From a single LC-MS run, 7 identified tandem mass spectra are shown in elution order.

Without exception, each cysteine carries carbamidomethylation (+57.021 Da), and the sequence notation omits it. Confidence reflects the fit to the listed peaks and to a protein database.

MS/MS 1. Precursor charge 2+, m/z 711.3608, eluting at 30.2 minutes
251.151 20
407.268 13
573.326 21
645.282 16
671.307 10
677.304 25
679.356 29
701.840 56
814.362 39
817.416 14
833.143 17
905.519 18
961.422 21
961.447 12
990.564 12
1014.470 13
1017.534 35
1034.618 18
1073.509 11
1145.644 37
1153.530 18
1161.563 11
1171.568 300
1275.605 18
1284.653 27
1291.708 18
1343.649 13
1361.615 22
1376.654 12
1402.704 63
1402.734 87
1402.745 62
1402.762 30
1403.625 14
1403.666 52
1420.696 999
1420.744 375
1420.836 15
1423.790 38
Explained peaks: 677.304 y6, 814.362 y7 +H, 961.422 y8 +F, 1171.568 y10 +PI, 1284.653 y11 +I, 251.151 b2 +HI
Candidates:
1. HIPIFHMEAGNR: 0.90

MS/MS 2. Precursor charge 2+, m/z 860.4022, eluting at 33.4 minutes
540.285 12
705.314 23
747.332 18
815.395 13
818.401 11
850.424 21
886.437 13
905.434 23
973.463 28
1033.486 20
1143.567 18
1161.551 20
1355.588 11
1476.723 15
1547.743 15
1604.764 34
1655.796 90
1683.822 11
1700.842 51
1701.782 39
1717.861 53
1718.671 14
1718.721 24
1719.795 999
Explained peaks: 815.395 y7, 886.437 y8 +A, 973.463 y9 +S, 1143.567 y11 +GL, 1547.743 y14 +KM(ox)E, 1604.764 y15 +G, 747.332 b7, 1355.588 b13, 1719.795 precursor
Candidates:
1. DGKM(ox)EGLSAYSEAAFK: 0.90
Probable second peptide in the scan: QISNLQQSISDAEQR (2+), giving 705.314 y6, 818.401 y7, 905.434 y8, 1033.486 y9, 1161.551 y10

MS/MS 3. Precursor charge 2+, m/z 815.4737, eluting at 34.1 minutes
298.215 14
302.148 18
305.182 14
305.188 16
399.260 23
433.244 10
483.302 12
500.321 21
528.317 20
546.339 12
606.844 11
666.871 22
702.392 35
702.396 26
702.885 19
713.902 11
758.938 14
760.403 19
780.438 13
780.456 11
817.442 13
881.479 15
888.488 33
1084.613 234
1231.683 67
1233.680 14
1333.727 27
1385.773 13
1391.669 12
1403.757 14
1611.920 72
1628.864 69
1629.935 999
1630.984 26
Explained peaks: 305.182 y3 +TGK, 760.403 y7, 888.488 y8 +K, 1084.613 y10 +PV, 1231.683 y11 +F, 666.871 y12++ +T, 1403.757 y13 +A, 702.392 y13++, 758.938 y14++ +I, 298.215 b3 +LIA, 399.260 b4 +T, 546.339 b5 +F, 606.844 b11++, 713.902 b13++ +IT, 1385.773 y13-H2O, 528.317 b5-H2O, 1629.935 precursor, 433.244 IATF internal
Candidates:
1. LIATFPVKNNNITGK: 0.99

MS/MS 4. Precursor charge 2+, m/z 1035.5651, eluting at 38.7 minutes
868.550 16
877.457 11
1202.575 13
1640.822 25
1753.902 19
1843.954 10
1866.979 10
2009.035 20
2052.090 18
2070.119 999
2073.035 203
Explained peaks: 868.550 y8, 1843.954 y16, 1202.575 b10, 1640.822 b14, 1753.902 b15 +I, 877.457 b15++, 1866.979 b16 +L, 2070.119 precursor
Candidates:
1. LIACHHENVQPDILILGK: 0.90

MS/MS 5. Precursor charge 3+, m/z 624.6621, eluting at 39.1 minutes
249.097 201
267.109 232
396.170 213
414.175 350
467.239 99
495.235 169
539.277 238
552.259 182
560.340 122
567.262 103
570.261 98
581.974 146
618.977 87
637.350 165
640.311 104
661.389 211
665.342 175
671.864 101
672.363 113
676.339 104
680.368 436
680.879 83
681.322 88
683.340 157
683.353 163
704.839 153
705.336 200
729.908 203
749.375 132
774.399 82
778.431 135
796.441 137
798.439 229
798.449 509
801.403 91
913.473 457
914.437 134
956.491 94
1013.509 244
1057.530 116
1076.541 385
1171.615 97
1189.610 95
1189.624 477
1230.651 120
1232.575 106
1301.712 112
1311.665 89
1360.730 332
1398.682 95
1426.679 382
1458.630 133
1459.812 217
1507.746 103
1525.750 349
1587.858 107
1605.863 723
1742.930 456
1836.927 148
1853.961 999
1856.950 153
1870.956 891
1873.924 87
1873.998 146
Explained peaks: 560.340 y5, 661.389 y6 +T, 798.449 y7 +H, 913.473 y8 +D, 1076.541 y9 +Y, 1189.624 y10 +L, 680.368 y12++ +GI, 729.908 y13++ +V, 1605.863 y14 +F, 1742.930 y15 +H, 267.109 b2 +EH, 414.175 b3 +F, 570.261 b5 +VG, 683.353 b6 +I, 796.441 b7 +L, 1426.679 b12, 1525.750 b13 +V, 1171.615 y10-H2O, 671.864 y12-NH3++, 1587.858 y14-H2O, 249.097 b2-H2O, 396.170 b3-H2O, 495.235 b4-H2O, 552.259 b5-H2O, 665.342 b6-H2O, 778.431 b7-H2O, 704.839 b12-H2O++, 705.336 b12-NH3++, 1507.746 b13-H2O, 1398.682 a12, 618.977 precursor-NH3+++, 672.363 y12-NH3++ 13C
Candidates:
1. EHFVGILYDHTNVLSK: 0.99

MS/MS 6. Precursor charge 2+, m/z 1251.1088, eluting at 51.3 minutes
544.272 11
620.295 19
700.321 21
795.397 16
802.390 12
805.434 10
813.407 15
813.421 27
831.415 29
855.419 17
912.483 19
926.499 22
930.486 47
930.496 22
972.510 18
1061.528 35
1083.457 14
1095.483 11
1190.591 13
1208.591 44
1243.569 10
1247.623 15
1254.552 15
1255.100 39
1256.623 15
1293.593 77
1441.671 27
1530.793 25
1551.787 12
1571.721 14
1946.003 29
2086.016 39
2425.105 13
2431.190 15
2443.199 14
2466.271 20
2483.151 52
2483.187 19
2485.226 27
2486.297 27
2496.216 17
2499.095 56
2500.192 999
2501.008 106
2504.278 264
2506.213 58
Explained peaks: 620.295 y5, 1083.457 y9, 1293.593 y11 +PI, 1571.721 y13 +MF, 2086.016 y18, 544.272 b6, 831.415 b9 +SSL, 930.486 b10 +V, 1061.528 b11 +M, 1208.591 b12 +F, 700.321 b8-H2O, 813.407 b9-H2O, 912.483 b10-H2O, 1190.591 b12-H2O
Candidates:
1. SAASVQSSLVMFPINEYGSEEQK: 0.90

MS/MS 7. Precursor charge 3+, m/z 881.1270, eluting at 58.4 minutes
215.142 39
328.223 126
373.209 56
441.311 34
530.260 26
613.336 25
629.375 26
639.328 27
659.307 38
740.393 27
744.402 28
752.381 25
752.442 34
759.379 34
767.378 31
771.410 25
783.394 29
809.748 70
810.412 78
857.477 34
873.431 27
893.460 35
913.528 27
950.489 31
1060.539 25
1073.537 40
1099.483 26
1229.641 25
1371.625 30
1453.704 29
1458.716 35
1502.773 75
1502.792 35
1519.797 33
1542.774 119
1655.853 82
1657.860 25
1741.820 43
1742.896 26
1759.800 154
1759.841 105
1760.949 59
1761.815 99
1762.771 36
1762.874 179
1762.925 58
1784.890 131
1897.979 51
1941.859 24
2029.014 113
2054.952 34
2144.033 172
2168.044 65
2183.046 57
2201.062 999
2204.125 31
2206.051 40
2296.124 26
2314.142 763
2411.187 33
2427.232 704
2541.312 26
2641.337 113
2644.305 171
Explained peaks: 752.442 y6, 1542.774 y13, 1655.853 y14 +L, 1784.890 y15 +E, 1897.979 y16 +L, 2029.014 y17 +M, 2144.033 y18 +D, 2201.062 y19 +G, 2314.142 y20 +I, 2427.232 y21 +I, 809.748 y21+++, 215.142 b2 +TI, 328.223 b3 +I, 441.311 b4 +I, 744.402 b7 +GDM, 857.477 b8 +L, 2183.046 y19-H2O, 2296.124 y20-H2O, 1742.896 b16-H2O
Candidates:
1. TIIIGDMLELGEESMKEHQNILK: 0.90

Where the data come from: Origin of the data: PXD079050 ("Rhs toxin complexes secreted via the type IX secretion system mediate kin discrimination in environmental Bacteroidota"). Derived from Chryseobacterium nematophagum. The sample: material: culture supernatant (secreted proteins); time: overnight culture; extract: TCA precipitation. The protease used was trypsin. Recorded on timsTOF HT.